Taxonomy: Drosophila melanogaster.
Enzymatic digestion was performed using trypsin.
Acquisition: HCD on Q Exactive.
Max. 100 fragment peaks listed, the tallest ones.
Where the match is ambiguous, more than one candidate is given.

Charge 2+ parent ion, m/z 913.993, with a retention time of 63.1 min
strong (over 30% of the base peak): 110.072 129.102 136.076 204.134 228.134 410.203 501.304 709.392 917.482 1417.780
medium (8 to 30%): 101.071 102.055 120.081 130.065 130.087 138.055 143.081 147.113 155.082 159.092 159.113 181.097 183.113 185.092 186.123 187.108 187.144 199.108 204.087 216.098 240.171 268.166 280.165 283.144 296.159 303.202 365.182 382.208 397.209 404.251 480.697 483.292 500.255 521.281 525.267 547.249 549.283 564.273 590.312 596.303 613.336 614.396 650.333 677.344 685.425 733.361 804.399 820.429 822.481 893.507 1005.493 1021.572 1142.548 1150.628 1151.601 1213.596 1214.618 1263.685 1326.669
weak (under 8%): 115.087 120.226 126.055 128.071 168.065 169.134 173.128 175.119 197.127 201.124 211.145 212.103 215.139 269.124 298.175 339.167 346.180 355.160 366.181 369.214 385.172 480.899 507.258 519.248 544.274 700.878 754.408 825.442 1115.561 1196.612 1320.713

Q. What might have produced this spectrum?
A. (pyro)-QALNPGLEQAHALPTVGK
Match confidence: 99%

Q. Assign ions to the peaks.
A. 101.071 (imm Q) | 102.055 (imm E) | 110.072 (imm H) | 129.102 (y1-H2O) | 130.087 (y1-NH3) | 147.113 (y1) | 155.082 (a2) | 173.128 (internal TV-CO) | 181.097 (internal PT-H2O) | 183.113 (internal TV-H2O) | 186.123 (y2-H2O) | 187.108 (y2-NH3) | 199.108 (internal PT) | 201.124 (internal TV) | 204.134 (y2) | 211.145 (internal LP) | 212.103 (internal NP) | 228.134 (internal LN) | 268.166 (a3) | 269.124 (internal NPG) | 280.165 (internal PTV-H2O) | 296.159 (b3) | 298.175 (internal PTV) | 303.202 (y3) | 382.208 (a4) | 397.209 (internal PGLE) | 404.251 (y4) | 410.203 (b4) | 483.292 (y5-H2O) | 501.304 (y5) | 507.258 (b5) | 525.267 (internal PGLEQ) | 547.249 (b6-NH3) | 564.273 (b6) | 596.303 (internal PGLEQA) | 614.396 (y6) | 685.425 (y7) | 700.878 (y14-NH3(2+)) | 709.392 (y14(2+)) | 822.481 (y8) | 893.507 (y9) | 1005.493 (b10) | 1021.572 (y10) | 1142.548 (b11) | 1150.628 (y11) | 1213.596 (b12) | 1263.685 (y12) | 1320.713 (y13) | 1326.669 (b13) | 1417.780 (y14)

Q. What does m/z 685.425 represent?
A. mz=685.425; ion=y7; description=the last 7 residues (ALPTVGK), charge 1+

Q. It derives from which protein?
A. RE53401p (Dmel\CG1142, Q8STI6), residues 134 to 151.

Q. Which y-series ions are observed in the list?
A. y1, y2, y3, y4, y5, y6, y7, y8, y9, y10, y11, y12, y13 and y14.

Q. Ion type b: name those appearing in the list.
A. b3, b4, b5, b6, b10, b11, b12 and b13.